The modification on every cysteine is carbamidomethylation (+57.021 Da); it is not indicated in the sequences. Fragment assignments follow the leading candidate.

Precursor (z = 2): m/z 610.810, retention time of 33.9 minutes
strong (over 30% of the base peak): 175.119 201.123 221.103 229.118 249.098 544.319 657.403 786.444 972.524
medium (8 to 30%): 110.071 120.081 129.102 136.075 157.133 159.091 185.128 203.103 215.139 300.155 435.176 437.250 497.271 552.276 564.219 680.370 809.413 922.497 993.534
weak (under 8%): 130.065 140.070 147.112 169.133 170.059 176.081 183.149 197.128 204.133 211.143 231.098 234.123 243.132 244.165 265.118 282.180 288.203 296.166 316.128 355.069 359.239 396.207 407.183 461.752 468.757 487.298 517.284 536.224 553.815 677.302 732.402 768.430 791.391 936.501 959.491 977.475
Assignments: 175.119 -> y1 +R; 288.203 -> y2 +L; 359.239 -> y3 +A; 487.298 -> y4 +Q; 544.319 -> y5 +G; 657.403 -> y6 +L; 786.444 -> y7 +E; 972.524 -> y8 +W; 249.098 -> b2 +[Gln->pyro-Glu]-QH; 435.176 -> b3 +W; 564.219 -> b4 +E; 677.302 -> b5 +L; 768.430 -> y7-H2O; 221.103 -> a2; 407.183 -> a3; 536.224 -> a4; 157.133 -> int AL-CO; 185.128 -> int AL; 215.139 -> int EL-CO; 243.132 -> int EL; 300.155 -> int ELG; 316.128 -> int WE; 110.071 -> imm H; 159.091 -> imm W
Peptide: [Gln->pyro-Glu]-QHWELGQALR - 99%
Mods: cyclisation to pyroglutamate on the N-terminus
Chemical formula: C55H81N17O15
Protein: Lysosomal acid phosphatase (ACP2, P11117)
Residues: 75-84
Species: Homo sapiens
Precursor neutral mass: 1219.605 Da

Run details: This one is from Homo sapiens. Conditions of this sample: material: urine; clinical group: healthy; extract: protein fraction (ultrafiltration retentate, digested); fraction: fraction 6; method: LC-MS/MS, Q Exactive. The method of fragmentation was HCD.